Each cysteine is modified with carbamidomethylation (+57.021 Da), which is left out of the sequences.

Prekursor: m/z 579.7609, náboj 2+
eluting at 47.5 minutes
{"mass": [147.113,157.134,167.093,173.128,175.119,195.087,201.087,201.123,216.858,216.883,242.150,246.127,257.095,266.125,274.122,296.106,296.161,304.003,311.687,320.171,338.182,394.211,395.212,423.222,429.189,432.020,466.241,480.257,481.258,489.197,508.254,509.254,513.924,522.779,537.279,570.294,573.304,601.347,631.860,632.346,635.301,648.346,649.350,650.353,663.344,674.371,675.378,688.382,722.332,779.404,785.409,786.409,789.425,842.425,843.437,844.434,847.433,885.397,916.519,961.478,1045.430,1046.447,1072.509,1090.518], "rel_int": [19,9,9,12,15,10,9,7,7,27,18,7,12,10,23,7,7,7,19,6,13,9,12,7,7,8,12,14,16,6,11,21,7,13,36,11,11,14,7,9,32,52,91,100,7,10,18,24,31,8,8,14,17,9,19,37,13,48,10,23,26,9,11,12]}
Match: ICYSPDFEK
Confidence: 99%
Modified residues: only the fixed ones | Mass error: +0.8 ppm | Explained intensity: 17% | Cleavages seen: 6 of 8 | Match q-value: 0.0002 | Precursor neutral mass: 1157.507 Da
Peak identities:
- y1, 147.113
- a2, 246.127
- b2, 274.122
- y3, 423.222
- y5, 635.301
- y6, 722.332
- y7, 885.397
- y8, 1045.430

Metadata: The sample was taken from Bos taurus. Recorded for this sample: material: hypothalamic arcuate nucleus. Protein cleavage by trypsin. Acquired on Q Exactive HF with HCD.